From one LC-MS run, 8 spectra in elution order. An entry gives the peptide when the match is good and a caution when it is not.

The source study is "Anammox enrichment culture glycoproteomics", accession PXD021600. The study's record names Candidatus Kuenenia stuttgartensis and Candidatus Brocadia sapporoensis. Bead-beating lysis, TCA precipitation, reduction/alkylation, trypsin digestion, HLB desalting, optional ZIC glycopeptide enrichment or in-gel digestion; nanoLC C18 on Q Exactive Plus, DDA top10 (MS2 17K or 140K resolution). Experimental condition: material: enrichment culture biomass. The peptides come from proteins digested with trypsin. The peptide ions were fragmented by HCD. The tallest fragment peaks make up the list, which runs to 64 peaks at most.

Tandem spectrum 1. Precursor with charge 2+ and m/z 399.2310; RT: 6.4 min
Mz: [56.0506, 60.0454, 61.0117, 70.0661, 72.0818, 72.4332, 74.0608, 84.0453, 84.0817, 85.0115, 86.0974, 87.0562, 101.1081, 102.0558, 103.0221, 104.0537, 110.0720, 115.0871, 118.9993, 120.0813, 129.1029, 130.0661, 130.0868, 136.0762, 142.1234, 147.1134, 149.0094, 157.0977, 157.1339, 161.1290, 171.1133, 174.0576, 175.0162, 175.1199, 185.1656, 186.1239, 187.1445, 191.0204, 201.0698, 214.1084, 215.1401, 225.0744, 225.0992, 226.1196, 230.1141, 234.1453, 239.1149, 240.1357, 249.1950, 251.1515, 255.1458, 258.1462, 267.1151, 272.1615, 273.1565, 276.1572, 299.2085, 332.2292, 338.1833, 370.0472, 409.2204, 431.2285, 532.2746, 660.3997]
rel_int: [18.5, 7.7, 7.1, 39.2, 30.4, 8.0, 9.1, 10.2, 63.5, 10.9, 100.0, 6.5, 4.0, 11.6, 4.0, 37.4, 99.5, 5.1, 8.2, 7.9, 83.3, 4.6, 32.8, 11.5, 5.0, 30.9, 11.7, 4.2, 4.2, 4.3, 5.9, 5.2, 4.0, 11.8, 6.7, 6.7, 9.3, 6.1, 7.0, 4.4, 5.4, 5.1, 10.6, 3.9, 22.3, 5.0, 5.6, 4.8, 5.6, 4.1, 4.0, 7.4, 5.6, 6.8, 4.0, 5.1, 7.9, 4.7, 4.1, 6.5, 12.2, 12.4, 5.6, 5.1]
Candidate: HSLALEK [85%]
Peak annotations:
* 60.0454 = immonium S
* 84.0453 = immonium E-H2O
* 84.0817 = immonium K-NH3
* 86.0974 = immonium L/I
* 101.1081 = immonium K
* 102.0558 = immonium E
* 110.0720 = immonium H
* 129.1029 = y1-H2O+
* 130.0868 = y1-NH3+
* 147.1134 = y1+
* 225.0992 = b2+
* 258.1462 = y2-H2O+
* 272.1615 = internal-SLA
* 276.1572 = y2+
* 338.1833 = b3+
* 409.2204 = b4+
* 660.3997 = y6+

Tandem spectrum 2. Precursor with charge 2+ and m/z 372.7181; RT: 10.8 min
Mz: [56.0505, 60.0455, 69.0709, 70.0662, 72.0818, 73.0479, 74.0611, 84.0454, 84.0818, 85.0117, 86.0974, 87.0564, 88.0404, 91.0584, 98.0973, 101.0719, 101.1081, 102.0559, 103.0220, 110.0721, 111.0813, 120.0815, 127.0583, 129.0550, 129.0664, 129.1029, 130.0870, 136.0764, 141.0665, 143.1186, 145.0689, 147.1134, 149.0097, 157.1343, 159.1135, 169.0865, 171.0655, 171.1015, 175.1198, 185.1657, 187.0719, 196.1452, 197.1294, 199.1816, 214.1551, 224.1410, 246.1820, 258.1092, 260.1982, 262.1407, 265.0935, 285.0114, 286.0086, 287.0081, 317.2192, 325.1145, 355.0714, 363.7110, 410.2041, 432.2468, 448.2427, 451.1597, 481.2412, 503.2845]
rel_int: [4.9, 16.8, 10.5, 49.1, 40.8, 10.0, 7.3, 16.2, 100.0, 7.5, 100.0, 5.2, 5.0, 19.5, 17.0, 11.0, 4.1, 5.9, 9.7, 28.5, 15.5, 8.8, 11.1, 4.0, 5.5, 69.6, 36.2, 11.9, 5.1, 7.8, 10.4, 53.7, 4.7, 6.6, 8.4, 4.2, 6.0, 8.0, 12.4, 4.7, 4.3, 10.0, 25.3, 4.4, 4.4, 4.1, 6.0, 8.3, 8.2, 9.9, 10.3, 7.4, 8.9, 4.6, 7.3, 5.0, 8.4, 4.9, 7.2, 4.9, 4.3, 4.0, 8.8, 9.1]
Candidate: QLADAVK [90%]
Peak annotations:
* 72.0818 = immonium V
* 84.0454 = immonium Q-NH3
* 84.0818 = immonium K-NH3
* 86.0974 = immonium L/I
* 88.0404 = immonium D
* 101.0719 = a1+
* 101.1081 = immonium K
* 129.1029 = y1-H2O+
* 130.0870 = y1-NH3+
* 147.1134 = y1+
* 214.1551 = a2+
* 224.1410 = b2-H2O+
* 246.1820 = y2+
* 258.1092 = internal-ADA
* 317.2192 = y3+
* 363.7110 = precursor-H2O++
* 410.2041 = b4-H2O+
* 432.2468 = y4+
* 481.2412 = b5-H2O+
* 503.2845 = y5+

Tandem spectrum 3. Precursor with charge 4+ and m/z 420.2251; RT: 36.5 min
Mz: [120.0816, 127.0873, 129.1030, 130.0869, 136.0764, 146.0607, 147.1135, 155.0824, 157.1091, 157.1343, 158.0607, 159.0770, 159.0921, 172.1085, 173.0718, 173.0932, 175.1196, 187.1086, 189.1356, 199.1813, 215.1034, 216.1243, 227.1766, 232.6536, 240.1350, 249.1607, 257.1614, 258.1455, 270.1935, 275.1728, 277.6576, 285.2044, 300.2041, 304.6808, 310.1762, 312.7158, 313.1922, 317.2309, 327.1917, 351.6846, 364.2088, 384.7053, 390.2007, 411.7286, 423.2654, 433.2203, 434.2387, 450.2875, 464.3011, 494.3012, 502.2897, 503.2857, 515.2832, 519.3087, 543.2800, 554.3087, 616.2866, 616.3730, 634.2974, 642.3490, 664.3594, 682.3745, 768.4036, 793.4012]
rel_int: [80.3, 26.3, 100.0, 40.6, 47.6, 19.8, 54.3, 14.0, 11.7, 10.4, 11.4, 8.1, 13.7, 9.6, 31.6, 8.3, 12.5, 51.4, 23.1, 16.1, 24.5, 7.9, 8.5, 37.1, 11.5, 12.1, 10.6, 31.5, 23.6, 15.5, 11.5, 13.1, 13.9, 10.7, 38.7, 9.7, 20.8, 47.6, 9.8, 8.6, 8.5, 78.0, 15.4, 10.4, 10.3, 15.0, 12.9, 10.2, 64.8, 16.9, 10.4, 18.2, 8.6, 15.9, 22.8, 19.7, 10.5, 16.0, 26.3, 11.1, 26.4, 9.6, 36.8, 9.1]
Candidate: unassigned

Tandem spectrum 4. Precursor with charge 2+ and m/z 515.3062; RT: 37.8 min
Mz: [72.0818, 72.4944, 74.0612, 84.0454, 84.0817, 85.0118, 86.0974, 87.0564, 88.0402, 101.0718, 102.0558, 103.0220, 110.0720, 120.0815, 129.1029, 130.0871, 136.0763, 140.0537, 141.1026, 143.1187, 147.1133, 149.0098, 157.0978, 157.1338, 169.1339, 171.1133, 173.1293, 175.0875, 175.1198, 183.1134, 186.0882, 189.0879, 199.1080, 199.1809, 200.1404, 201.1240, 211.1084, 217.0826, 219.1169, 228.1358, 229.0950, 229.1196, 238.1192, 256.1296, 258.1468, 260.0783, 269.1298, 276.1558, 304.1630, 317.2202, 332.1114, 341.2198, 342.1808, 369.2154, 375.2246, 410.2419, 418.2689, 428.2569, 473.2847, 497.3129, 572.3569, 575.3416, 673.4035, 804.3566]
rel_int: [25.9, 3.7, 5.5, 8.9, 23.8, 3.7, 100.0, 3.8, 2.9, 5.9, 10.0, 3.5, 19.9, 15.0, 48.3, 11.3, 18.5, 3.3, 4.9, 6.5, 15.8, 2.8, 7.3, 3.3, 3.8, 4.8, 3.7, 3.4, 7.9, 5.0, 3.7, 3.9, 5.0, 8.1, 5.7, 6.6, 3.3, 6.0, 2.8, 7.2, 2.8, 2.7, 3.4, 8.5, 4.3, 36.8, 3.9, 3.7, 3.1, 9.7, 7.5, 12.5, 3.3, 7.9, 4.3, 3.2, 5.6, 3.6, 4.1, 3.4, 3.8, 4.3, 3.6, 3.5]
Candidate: INNISLVEK [80%]
Peak annotations:
* 72.0818 = immonium V
* 84.0454 = immonium E-H2O
* 84.0817 = immonium K-NH3
* 86.0974 = immonium L/I
* 87.0564 = immonium N
* 102.0558 = immonium E
* 129.1029 = y1-H2O+
* 130.0871 = y1-NH3+
* 147.1133 = y1+
* 200.1404 = a2+
* 211.1084 = b2-NH3+
* 228.1358 = b2+
* 258.1468 = y2-H2O+
* 276.1558 = y2+
* 342.1808 = b3+
* 375.2246 = y3+
* 575.3416 = y5+

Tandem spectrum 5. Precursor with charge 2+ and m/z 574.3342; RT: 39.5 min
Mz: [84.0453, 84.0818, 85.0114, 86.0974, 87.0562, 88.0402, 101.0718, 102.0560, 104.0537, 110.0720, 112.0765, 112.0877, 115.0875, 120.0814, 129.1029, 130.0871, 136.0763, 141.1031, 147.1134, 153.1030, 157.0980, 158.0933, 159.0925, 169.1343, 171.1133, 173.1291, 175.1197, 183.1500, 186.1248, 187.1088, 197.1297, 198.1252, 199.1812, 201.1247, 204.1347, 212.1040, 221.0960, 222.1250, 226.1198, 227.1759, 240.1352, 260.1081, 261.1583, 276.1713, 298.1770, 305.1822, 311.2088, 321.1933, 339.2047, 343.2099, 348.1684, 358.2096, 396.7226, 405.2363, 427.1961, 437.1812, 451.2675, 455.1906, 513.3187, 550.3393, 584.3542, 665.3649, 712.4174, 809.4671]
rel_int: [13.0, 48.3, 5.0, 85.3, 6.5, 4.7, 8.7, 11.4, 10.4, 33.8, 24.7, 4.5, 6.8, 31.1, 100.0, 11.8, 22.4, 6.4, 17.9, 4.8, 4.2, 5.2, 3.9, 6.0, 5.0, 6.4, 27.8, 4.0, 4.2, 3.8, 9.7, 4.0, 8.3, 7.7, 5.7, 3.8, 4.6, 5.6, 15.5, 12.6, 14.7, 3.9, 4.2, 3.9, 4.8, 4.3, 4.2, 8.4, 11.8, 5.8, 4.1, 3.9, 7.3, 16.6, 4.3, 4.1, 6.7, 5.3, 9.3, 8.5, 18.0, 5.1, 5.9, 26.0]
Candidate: (pyro)-QKVPQAGLPAR [90%]
Peak annotations:
* 84.0453 = a1+
* 84.0818 = immonium K-NH3
* 86.0974 = immonium L/I
* 101.0718 = immonium Q
* 112.0877 = immonium R-NH3
* 158.0933 = y1-NH3+
* 175.1197 = y1+
* 222.1250 = b2-H2O+
* 240.1352 = b2+
* 311.2088 = a3+
* 321.1933 = b3-H2O+
* 339.2047 = b3+
* 343.2099 = y3+
* 396.7226 = y8-NH3++
* 405.2363 = y8++
* 513.3187 = y5+
* 584.3542 = y6+
* 712.4174 = y7+
* 809.4671 = y8+

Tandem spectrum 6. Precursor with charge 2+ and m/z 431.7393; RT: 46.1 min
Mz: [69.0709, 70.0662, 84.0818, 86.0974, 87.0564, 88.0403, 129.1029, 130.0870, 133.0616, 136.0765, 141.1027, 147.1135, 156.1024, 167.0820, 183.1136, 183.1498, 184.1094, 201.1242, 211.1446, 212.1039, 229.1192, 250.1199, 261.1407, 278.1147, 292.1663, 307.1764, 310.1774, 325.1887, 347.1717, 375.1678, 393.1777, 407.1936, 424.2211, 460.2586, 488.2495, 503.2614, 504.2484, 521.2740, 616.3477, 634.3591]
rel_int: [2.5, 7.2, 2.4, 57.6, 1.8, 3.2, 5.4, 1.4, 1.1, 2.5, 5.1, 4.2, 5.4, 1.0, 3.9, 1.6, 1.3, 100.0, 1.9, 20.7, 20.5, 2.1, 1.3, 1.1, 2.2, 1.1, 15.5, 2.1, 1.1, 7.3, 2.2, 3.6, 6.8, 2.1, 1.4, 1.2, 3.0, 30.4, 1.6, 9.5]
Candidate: DIIPNYK [90%]
Peak annotations:
* 70.0662 = immonium P
* 84.0818 = immonium K-NH3
* 86.0974 = immonium L/I
* 87.0564 = immonium N
* 88.0403 = a1+
* 129.1029 = y1-H2O+
* 130.0870 = y1-NH3+
* 136.0765 = immonium Y
* 147.1135 = y1+
* 183.1498 = internal-IP-CO
* 184.1094 = internal-PN-CO
* 201.1242 = a2+
* 211.1446 = internal-IP
* 212.1039 = internal-PN
* 229.1192 = b2+
* 250.1199 = internal-NY-CO
* 261.1407 = y4++
* 278.1147 = internal-NY
* 292.1663 = y2-H2O+
* 310.1774 = y2+
* 325.1887 = internal-IPN
* 375.1678 = internal-PNY
* 407.1936 = y3-NH3+
* 424.2211 = y3+
* 488.2495 = internal-IPNY
* 503.2614 = y4-H2O+
* 504.2484 = y4-NH3+
* 521.2740 = y4+
* 634.3591 = y5+

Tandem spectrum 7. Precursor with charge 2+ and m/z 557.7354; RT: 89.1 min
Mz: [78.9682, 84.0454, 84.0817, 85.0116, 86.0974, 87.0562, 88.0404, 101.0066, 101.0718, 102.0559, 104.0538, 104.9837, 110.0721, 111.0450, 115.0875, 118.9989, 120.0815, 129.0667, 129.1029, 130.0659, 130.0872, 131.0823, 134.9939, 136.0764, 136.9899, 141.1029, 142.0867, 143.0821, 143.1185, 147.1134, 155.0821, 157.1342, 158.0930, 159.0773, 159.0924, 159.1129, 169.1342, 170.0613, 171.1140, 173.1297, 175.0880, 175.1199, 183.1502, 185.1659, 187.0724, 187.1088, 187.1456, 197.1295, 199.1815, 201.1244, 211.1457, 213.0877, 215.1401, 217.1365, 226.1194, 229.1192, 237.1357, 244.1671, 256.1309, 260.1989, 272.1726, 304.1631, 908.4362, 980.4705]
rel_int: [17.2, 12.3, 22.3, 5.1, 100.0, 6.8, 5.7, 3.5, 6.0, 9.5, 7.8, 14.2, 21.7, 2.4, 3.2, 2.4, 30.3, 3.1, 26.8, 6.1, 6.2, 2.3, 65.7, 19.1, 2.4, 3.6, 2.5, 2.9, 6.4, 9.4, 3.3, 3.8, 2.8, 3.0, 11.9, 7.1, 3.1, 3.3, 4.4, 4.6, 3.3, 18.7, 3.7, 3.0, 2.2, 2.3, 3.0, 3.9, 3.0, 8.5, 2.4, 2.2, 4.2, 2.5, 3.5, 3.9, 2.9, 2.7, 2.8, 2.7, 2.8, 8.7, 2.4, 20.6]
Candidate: unassigned

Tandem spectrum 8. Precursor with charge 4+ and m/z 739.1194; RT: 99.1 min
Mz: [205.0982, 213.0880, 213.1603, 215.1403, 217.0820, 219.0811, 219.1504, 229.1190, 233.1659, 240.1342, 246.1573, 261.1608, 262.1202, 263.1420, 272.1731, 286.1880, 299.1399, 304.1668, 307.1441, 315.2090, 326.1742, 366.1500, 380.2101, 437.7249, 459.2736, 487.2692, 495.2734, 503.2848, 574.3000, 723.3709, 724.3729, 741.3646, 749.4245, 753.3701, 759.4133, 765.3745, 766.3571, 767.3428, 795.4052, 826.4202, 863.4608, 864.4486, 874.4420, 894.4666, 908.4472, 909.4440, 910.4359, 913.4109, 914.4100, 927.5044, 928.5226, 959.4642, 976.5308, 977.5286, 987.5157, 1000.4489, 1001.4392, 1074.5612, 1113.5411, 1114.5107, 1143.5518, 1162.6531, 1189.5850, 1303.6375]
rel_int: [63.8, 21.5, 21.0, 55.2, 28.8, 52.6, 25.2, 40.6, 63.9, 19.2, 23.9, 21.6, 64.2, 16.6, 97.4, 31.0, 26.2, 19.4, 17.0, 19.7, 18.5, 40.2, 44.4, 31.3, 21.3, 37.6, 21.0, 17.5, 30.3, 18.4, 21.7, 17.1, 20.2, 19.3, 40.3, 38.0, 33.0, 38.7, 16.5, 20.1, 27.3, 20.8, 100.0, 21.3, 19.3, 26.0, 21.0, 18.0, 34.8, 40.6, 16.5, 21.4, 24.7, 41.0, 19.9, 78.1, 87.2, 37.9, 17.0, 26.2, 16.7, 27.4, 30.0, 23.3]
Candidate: no reliable match